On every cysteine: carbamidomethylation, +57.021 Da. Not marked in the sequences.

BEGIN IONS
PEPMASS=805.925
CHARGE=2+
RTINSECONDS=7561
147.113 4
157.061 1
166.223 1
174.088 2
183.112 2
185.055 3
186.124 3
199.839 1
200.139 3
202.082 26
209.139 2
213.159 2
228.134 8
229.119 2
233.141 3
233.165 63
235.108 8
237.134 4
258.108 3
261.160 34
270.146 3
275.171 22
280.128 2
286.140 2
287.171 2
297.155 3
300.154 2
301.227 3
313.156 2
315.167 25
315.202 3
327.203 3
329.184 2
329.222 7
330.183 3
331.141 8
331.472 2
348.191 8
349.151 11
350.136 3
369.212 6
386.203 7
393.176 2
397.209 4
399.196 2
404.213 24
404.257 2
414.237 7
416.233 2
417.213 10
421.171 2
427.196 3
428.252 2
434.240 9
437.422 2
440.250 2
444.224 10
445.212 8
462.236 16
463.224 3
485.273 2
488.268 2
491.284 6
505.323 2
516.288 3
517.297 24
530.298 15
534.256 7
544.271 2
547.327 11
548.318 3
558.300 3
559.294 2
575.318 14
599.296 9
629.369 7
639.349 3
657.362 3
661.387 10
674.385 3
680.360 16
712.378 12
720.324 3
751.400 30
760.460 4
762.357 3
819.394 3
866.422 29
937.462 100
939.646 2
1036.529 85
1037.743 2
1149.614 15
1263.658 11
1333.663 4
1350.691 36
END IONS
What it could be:
#1 LFSNLVADAYLEGAK (confident)
Modifications: none
Elemental formula: C74H115N17O23
Bond coverage: 12 of 14
Source protein: Small ribosomal subunit protein uS2 (rpsB, Q6MGY6)
Protein positions: 212-226
Order not fixed by the main ion series: L1-F2, G13-A14
Annotated peaks: 147.113 y1 | 174.088 int(SN-CO) | 200.139 y2-H2O | 202.082 int(SN) | 213.159 int(LV) | 228.134 int(NL) | 233.165 a2 | 235.108 int(FS) | 258.108 int(ADA) | 261.160 b2 | 275.171 y3 | 286.140 int(VAD) | 297.155 int(SNL-H2O) | 300.154 int(LEG) | 315.167 int(SNL) | 327.203 int(NLV) | 330.183 b3-H2O | 331.141 int(FSN-H2O) | 348.191 b3 | 349.151 int(FSN) | 350.136 int(DAY) | 386.203 y4-H2O | 404.213 y4 | 414.237 int(SNLV) | 421.171 int(ADAY) | 434.240 a4 | 444.224 b4-H2O | 445.212 b4-NH3 | 462.236 b4 | 517.297 y5 | 547.327 a5 | 575.318 b5 | 657.362 b6-NH3 | 674.385 b6 | 680.360 y6 | 751.400 y7 | 866.422 y8 | 937.462 y9 | 1036.529 y10 | 1149.614 y11 | 1263.658 y12 | 1333.663 y13-NH3 | 1350.691 y13

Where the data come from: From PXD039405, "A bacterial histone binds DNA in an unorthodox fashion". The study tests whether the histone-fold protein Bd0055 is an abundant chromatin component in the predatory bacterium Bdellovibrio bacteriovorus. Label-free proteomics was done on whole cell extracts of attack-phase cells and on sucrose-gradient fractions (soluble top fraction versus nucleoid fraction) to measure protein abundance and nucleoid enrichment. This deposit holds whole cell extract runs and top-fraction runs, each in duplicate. Sample details: organism: Bdellovibrio bacteriovorus; material: cells; extract: whole cell extract; method: Q Exactive, HCD, 120 min gradient. Digestion of the proteins employed trypsin. The data were collected using HCD fragmentation.